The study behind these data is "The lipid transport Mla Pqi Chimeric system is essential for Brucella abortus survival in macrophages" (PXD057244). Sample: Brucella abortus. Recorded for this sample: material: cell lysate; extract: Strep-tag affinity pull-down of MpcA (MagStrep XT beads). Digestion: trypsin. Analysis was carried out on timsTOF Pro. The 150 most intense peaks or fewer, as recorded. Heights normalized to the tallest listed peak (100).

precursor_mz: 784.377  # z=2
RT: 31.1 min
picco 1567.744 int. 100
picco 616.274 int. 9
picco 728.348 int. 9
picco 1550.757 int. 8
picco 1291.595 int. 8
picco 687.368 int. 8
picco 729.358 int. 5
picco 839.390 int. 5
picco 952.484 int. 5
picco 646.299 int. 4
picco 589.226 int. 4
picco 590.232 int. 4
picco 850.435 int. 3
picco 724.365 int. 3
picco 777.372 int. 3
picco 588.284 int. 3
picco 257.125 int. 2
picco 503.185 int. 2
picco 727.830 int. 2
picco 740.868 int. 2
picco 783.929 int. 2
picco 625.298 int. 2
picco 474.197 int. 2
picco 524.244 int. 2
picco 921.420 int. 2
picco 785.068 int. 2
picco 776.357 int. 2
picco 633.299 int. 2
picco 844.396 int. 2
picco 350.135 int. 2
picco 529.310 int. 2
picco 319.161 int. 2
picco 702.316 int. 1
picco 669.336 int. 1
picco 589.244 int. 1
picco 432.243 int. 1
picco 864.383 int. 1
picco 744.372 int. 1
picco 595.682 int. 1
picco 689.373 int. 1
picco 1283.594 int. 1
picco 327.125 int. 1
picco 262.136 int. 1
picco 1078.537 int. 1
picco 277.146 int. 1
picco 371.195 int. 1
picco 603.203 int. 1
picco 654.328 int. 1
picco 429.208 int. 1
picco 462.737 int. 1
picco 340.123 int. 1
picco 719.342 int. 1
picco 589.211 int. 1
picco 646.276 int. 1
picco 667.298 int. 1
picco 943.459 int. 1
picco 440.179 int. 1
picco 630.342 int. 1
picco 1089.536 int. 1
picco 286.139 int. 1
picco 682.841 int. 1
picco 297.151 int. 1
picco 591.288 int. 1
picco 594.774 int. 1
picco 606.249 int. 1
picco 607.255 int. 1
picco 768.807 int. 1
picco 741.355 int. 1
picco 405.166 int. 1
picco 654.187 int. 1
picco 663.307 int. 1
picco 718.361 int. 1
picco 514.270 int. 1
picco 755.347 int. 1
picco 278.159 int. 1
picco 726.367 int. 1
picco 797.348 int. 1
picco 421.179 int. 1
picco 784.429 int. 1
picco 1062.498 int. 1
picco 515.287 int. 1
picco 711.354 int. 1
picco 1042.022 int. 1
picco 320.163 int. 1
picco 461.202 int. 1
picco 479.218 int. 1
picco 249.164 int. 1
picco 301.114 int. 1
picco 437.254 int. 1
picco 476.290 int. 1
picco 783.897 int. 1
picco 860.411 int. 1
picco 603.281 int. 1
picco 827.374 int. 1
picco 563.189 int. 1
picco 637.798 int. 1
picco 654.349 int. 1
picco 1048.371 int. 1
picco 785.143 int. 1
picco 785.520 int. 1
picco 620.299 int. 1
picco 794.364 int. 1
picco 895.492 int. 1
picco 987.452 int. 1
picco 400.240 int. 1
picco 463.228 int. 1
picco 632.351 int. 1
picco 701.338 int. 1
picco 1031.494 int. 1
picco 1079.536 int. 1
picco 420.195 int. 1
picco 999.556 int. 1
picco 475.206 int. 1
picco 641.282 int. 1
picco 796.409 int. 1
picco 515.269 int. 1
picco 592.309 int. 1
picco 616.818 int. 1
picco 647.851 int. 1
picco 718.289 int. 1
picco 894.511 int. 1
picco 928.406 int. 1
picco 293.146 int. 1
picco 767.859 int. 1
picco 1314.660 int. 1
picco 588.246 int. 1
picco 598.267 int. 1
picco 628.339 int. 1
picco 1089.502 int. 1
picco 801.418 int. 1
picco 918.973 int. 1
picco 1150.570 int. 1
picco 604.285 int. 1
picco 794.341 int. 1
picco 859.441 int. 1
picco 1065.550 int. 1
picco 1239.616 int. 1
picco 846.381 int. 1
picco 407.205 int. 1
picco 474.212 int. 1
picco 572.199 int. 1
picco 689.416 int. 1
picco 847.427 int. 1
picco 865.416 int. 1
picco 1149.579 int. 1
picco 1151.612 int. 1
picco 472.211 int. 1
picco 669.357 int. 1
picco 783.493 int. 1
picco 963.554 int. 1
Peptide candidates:
#1 IYSDHIDVTDSFR (prob. 99%)
Intensity explained: 48%
Backbone bonds with an ion: 8 of 12
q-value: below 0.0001
Protein match: LPS-assembly protein LptD (lptD, Q57E55)
Protein positions: 113-125
Organism: Brucella abortus
Observed mass: 1566.739 Da
Order taken from the database: S3-D4, D10-R13
Marked peaks:
* 249.164 = a2
* 420.195 = y7^2
* 461.202 = b4-H2O
* 463.228 = b8-H2O^2
* 479.218 = b4
* 524.244 = y4
* 598.267 = b5-H2O
* 616.274 = b5
* 625.298 = y5
* 637.798 = y11-NH3^2
* 646.299 = y11^2
* 711.354 = b6-H2O
* 724.365 = y6
* 727.830 = y12^2
* 839.390 = y7
* 844.396 = b7
* 943.459 = b8
* 952.484 = y8
* 1089.536 = y9
* 1291.595 = y11
* 1567.744 = prec